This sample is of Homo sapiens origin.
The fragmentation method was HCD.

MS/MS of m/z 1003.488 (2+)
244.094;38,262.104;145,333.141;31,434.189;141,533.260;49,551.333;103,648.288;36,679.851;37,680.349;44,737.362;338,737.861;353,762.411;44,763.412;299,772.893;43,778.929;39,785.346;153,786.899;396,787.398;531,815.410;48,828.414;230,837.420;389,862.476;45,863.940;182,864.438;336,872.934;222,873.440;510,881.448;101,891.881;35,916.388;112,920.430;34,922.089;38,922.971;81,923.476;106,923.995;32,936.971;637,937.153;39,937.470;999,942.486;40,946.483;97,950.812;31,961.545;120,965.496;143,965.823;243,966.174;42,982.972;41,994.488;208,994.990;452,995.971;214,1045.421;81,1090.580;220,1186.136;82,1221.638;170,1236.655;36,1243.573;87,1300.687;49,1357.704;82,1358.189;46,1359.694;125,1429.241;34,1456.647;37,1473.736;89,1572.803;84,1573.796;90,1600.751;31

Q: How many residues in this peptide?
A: The peptide has 18 residues.

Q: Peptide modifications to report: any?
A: Yes. Reportable: cyclisation to pyroglutamate on the N-terminus.

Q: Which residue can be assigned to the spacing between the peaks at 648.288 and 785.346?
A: The separation is 137.058, consistent with histidine (H) at residue mass 137.059.

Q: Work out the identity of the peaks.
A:
244.09: y(2)-H2O
262.10: y(2)
333.14: y(3)
434.19: y(4)
533.26: y(5)
551.33: b(5)
648.29: y(6)
679.85: b(12)++
680.35: b(12)++ M+1
737.36: b(13)++
737.86: b(13)++ M+1
763.41: b(7)
785.35: y(7)
786.90: b(14)++
787.40: b(14)++ M+1
828.41: b(15)-H2O++
837.42: b(15)++
862.48: b(8)
863.94: b(16)-H2O++
864.44: b(16)-NH3++
872.93: b(16)++
916.39: y(8)
936.97: b(17)++
937.47: b(17)++ M+1
961.55: b(9)
994.49: parent-H2O++
994.99: parent-NH3++
1045.42: y(9)
1090.58: b(10)
1221.64: b(11)
1243.57: y(11)
1473.74: b(13)
1572.80: b(14)
1573.80: b(14) M+1

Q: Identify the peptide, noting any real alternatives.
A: [Gln->pyro-Glu]-QLVARPDVVEMHDVTAQD (prob. 99%)